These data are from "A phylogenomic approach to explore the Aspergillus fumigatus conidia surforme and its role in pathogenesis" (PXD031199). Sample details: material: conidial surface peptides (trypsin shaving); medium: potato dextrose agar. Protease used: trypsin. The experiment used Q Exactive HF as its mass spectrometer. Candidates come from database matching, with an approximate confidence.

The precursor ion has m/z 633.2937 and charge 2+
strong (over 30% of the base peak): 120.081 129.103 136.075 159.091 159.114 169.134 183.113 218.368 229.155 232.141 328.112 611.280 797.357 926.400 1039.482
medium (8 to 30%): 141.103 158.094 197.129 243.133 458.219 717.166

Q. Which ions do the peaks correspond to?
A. y(2) +GR 232.141, y(5) +SYE 611.280, y(6) +W 797.357, y(7) +E 926.400, y(8) +L 1039.482, y(1)-NH3 158.094, internal LE 243.133, Imm-Y 136.075, Imm-W 159.091

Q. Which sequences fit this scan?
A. EPLEWSYEGR (0.99)